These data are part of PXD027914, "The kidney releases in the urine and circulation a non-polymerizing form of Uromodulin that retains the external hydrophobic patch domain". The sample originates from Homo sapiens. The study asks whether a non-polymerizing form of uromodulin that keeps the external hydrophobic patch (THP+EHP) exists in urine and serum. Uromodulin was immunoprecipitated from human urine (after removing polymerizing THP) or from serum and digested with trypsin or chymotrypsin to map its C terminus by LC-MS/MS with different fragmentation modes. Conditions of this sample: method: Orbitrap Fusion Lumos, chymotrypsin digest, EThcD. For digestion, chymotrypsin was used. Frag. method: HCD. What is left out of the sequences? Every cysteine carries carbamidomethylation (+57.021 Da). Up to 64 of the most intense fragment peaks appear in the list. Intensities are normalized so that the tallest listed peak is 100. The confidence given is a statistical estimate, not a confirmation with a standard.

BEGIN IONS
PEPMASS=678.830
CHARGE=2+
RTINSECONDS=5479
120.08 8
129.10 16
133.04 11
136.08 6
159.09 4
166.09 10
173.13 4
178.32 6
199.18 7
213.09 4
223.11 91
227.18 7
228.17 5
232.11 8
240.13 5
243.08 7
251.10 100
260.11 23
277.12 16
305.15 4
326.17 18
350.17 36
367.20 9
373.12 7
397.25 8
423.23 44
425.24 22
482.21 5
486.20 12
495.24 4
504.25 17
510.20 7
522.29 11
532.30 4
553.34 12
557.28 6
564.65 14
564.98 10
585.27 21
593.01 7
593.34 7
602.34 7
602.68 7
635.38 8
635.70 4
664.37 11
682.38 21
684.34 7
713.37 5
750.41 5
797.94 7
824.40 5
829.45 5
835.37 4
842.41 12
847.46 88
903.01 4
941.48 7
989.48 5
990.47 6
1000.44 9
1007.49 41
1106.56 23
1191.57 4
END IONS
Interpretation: SYVCPDLVKEF
How sure: 99%
Next best: none close
Modified residues: only the fixed ones | Formula: C62H93N13O19S | Monoisotopic mass: 1355.6431 Da | Matched intensity: 75% | Backbone bonds with an ion: 8 of 10 | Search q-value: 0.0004
Labelled peaks:
| m/z | ion |
|---|---|
| 120.08 | immonium F |
| 133.04 | immonium C(cam) |
| 136.08 | immonium Y |
| 166.09 | y1 |
| 213.09 | int(PD) |
| 223.11 | a2 |
| 228.17 | int(VK) |
| 232.11 | int(VC-CO) |
| 251.10 | b2 |
| 260.11 | int(VC) |
| 277.12 | y2-H2O |
| 326.17 | int(PDL) |
| 350.17 | b3 |
| 373.12 | int(CPD) |
| 423.23 | y3 |
| 425.24 | int(PDLV) |
| 482.21 | a4 |
| 486.20 | int(CPDL) |
| 495.24 | y8-H2O(2+) |
| 504.25 | y8(2+) |
| 510.20 | b4 |
| 522.29 | y4 |
| 553.34 | int(PDLVK) |
| 635.38 | y5 |
| 682.38 | int(PDLVKE) |
| 750.41 | y6 |
| 829.45 | y7-H2O |
| 835.37 | b7 |
| 847.46 | y7 |
| 989.48 | y8-H2O |
| 990.47 | y8-NH3 |
| 1007.49 | y8 |
| 1106.56 | y9 |
| 1191.57 | b10 |